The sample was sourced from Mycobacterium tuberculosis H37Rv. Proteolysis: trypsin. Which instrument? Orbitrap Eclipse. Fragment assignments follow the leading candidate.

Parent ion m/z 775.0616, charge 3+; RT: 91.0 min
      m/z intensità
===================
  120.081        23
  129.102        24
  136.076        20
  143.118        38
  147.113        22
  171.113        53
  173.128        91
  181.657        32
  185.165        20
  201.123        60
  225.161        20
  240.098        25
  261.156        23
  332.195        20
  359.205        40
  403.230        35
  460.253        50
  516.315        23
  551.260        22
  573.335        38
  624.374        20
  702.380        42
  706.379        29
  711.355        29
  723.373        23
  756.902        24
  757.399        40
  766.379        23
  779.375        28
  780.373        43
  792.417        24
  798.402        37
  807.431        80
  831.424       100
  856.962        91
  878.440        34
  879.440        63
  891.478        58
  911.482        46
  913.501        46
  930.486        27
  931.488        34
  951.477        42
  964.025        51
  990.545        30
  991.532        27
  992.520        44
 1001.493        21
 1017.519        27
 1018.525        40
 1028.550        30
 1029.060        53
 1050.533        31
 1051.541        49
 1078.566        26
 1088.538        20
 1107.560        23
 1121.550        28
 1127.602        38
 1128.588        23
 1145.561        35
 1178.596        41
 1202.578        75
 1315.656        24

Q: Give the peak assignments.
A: 831.424 y7, 807.431 y15²⁺, 171.113 b2, 460.253 y4, 702.380 y6, 951.477 b8, 1178.596 b11, 359.205 y3, 573.335 y5, 143.118 a2, 1050.533 b9, 930.486 y8, 1017.519 y9, 1107.560 b10

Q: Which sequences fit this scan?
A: VATDWHQLVGAQSVEEITPSR
Estimated probability: 0.99
Probable co-eluting peptide: TVADPGSLGIVLGGSGNGEQIAANK, 3+, precursor 775.74. Ions: 147.113 y1, 201.123 b2, 261.156 y2, 332.195 y3, 403.230 y4, 516.315 y5, 798.402 b9, 911.482 b10, 1088.538 y11, 1145.561 y12, 1202.578 y13, 1315.656 y14